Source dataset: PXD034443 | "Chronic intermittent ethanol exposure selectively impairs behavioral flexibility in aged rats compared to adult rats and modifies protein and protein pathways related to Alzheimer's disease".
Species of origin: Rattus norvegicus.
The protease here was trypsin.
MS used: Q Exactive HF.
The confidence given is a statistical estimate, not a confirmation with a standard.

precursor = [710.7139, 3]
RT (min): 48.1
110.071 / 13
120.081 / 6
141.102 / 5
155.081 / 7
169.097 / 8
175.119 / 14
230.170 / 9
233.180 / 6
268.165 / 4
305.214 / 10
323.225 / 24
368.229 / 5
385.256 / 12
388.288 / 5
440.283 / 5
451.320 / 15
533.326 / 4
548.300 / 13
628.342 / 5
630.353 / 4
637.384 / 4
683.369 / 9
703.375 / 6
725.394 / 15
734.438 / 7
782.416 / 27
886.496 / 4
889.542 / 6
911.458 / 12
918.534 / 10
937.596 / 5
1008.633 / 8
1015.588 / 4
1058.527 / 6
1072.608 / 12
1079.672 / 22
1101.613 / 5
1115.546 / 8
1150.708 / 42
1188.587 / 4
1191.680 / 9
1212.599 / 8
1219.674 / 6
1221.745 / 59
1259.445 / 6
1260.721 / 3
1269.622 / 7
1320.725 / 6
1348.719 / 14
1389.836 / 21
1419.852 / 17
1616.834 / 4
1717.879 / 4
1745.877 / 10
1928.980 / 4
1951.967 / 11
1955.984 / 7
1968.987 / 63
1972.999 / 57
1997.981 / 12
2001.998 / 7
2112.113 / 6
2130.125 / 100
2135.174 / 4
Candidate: (tmtpro)-RGELTGPGFEGPGGEPIR [confident, 99%]
Formula: C87[13C]7H149N25[15N]2O29
Precursor mass error: +0.4 ppm
Bonds covered: 11 of 17
Fragment matches: F immonium at 120.081, y1 at 175.119, tag ion at 305.214, y3-NH3 at 368.229, y3 at 385.256, y6 at 628.342, b3-NH3 at 630.353, b11^2+ at 703.375, y7 at 725.394, y8 at 782.416, y9 at 911.458, b6 at 918.534, b7 at 1015.588, y10 at 1058.527, b8 at 1072.608, y11 at 1115.546, a9 at 1191.680, y12 at 1212.599, b9 at 1219.674, y13 at 1269.622, a10 at 1320.725, b10 at 1348.719, b14 at 1616.834, a15 at 1717.879, b15 at 1745.877, p at 2130.125